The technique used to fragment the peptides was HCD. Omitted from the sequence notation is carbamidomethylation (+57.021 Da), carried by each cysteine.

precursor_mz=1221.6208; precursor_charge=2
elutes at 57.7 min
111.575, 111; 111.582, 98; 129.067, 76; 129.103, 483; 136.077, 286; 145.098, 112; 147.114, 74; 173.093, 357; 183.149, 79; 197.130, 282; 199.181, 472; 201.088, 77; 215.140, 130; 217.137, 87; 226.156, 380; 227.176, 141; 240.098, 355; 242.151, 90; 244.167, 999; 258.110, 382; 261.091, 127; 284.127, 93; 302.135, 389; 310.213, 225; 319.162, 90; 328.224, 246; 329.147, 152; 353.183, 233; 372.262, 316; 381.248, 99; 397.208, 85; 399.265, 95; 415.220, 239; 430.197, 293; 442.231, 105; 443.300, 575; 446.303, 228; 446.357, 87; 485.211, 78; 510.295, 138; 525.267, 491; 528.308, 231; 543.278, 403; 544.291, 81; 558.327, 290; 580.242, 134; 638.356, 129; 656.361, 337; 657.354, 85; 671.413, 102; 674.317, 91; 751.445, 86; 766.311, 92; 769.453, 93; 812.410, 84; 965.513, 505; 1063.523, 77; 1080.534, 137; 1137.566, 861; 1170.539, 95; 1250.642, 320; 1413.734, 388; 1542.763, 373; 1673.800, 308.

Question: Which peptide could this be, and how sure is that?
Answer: IITAEQLMEYLGDYMLDAKPK - confident

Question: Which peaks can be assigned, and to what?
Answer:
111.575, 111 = unassigned; 111.582, 98 = unassigned; 129.067, 76 = unassigned; 129.103, 483 = y1-H2O; 136.077, 286 = Imm-Y; 145.098, 112 = internal TA-CO; 147.114, 74 = y1; 173.093, 357 = internal TA; 183.149, 79 = unassigned; 197.130, 282 = internal IT-H2O; 199.181, 472 = a2; 201.088, 77 = internal AE; 215.140, 130 = internal IT; 217.137, 87 = unassigned; 226.156, 380 = y2-H2O; 227.176, 141 = b2; 240.098, 355 = internal EQ-H2O; 242.151, 90 = internal QL; 244.167, 999 = y2; 258.110, 382 = internal EQ; 261.091, 127 = internal ME; 284.127, 93 = internal TAE-H2O; 302.135, 389 = internal TAE; 310.213, 225 = b3-H2O; 319.162, 90 = unassigned; 328.224, 246 = b3; 329.147, 152 = internal AEQ; 353.183, 233 = unassigned; 372.262, 316 = y3; 381.248, 99 = b4-H2O; 397.208, 85 = unassigned; 399.265, 95 = b4; 415.220, 239 = internal ITAE; 430.197, 293 = internal TAEQ; 442.231, 105 = internal AEQL; 443.300, 575 = y4; 446.303, 228 = unassigned; 446.357, 87 = unassigned; 485.211, 78 = unassigned; 510.295, 138 = b5-H2O; 525.267, 491 = unassigned; 528.308, 231 = b5; 543.278, 403 = unassigned; 544.291, 81 = unassigned; 558.327, 290 = y5; 580.242, 134 = unassigned; 638.356, 129 = b6-H2O; 656.361, 337 = b6; 657.354, 85 = unassigned; 671.413, 102 = y6; 674.317, 91 = unassigned; 751.445, 86 = b7-H2O; 766.311, 92 = unassigned; 769.453, 93 = b7; 812.410, 84 = unassigned; 965.513, 505 = y8; 1063.523, 77 = y9-NH3; 1080.534, 137 = y9; 1137.566, 861 = y10; 1170.539, 95 = unassigned; 1250.642, 320 = y11; 1413.734, 388 = y12; 1542.763, 373 = y13; 1673.800, 308 = y14.

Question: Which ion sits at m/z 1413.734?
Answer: It is y12 at m/z 1413.734: the last 12 residues (YLGDYMLDAKPK), charge 1+.

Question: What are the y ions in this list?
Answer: y1, y2, y3, y4, y5, y6, y8, y9, y10, y11, y12, y13 and y14.